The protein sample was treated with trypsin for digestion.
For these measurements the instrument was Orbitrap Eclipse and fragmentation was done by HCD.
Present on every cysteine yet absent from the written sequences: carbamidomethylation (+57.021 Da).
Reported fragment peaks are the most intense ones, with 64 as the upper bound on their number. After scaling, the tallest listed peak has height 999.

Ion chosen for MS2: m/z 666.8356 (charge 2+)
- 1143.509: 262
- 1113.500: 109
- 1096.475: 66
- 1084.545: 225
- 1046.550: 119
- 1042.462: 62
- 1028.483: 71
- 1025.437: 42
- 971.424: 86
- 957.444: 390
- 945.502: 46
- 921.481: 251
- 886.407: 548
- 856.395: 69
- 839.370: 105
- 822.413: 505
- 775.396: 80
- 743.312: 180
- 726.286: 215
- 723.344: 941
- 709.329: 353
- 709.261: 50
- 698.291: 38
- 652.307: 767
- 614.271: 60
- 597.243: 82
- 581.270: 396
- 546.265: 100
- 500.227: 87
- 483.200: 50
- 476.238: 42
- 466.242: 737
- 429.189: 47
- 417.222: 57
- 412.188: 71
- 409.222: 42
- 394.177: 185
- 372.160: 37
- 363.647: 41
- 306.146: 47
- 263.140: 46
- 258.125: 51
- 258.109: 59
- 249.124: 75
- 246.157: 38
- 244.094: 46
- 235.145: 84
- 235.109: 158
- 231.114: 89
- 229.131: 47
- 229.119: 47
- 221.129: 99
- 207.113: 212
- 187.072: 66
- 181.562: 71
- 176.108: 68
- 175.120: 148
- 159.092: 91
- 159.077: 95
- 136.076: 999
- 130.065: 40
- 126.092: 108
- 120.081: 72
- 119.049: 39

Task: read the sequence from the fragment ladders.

The uncharged mass of the precursor at m/z 666.8356 (2+) is 1331.657 Da.

From the C-terminus, the y series, with water plus one proton (19.018) as its origin:
y1 175.120: +156.102 = R
y3 417.222: +242.102 = a gap that fits N + Q (order open)
y4 546.265: +129.043 = E
y5 709.329: +163.064 = Y
y6 822.413: +113.084 = L/I
y7 921.481: +99.068 = V
y8 1084.545: +163.064 = Y
Gap from the last y ion to MH+: 248.12 = a gap that fits F + T (order open)

b series, N-terminal residue first, counted from a proton (1.007):
b2 249.124: +248.117 = a gap that fits F + T (order open)
b3 412.188: +163.064 = Y

Together the steps give [248.117 Da]YVLYE[242.102 Da]R, with each open stretch written as its mass. Read L as L or I.

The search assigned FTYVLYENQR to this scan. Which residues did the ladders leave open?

FT accounts for the 248.117 gap (calc. 248.116).
NQ accounts for the 242.102 gap (calc. 242.102).
The peptide's calculated mass is 1331.651 Da.

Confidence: 99%
Labelled peaks:
m/z 120.081: imm F
m/z 136.076: imm Y
m/z 175.120: y1
m/z 221.129: a2
m/z 231.114: b2-H2O
m/z 249.124: b2
m/z 394.177: b3-H2O
m/z 412.188: b3
m/z 417.222: y3
m/z 546.265: y4
m/z 709.329: y5
m/z 822.413: y6
m/z 921.481: y7
m/z 1084.545: y8